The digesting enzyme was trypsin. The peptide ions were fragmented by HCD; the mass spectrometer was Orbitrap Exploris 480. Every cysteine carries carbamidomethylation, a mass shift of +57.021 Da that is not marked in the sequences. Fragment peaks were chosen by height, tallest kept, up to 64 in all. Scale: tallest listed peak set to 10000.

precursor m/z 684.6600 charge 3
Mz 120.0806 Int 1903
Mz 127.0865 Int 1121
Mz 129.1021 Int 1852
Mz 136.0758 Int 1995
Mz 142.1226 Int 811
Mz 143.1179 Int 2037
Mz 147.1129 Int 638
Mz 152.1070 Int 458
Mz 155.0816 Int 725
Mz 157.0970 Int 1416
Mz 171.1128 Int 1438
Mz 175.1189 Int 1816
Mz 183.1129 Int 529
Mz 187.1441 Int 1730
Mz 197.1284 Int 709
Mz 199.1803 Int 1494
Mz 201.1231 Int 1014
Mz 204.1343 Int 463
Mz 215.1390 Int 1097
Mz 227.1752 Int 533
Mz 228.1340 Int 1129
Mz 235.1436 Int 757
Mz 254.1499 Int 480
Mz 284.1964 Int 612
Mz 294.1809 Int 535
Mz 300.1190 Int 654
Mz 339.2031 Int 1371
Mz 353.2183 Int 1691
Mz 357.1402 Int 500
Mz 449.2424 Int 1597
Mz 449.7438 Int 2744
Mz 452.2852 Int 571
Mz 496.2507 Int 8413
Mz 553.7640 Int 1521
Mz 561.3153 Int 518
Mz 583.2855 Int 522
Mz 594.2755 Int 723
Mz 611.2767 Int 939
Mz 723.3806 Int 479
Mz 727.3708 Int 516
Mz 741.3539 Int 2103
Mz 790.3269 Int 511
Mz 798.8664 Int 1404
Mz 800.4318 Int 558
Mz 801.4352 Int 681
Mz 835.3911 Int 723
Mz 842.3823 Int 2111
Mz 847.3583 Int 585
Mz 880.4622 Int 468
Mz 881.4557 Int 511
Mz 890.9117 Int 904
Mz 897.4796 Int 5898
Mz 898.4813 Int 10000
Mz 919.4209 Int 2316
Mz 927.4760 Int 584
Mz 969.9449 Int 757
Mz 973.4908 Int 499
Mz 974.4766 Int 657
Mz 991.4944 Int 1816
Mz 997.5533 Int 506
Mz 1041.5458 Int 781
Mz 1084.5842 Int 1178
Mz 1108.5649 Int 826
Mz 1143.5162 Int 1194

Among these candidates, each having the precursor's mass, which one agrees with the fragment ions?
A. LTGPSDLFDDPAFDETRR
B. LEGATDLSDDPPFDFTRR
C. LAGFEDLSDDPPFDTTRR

A, peptide LTGPSDLFDDPAFDETRR. Count of matched b and y ions: 13 for A, 2 for B and 2 for C.

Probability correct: 0.99
Annotated peaks: 496.2507 = y8^2+, 919.4209 = y16^2+, 842.3823 = y14^2+, 741.3539 = y12^2+, 120.0806 = imm(F), 175.1189 = y1, 991.4944 = y8, 187.1441 = a2, 553.7640 = y9^2+, 798.8664 = y13^2+, 215.1390 = b2, 611.2767 = y10^2+, 890.9117 = y15^2+, 969.9449 = y17^2+, 594.2755 = y15^3+, 197.1284 = b2-H2O, 974.4766 = y8-NH3, 300.1190 = internal-PSD, 561.3153 = y4, 357.1402 = internal-GPSD, 973.4908 = y8-H2O, 254.1499 = b3-H2O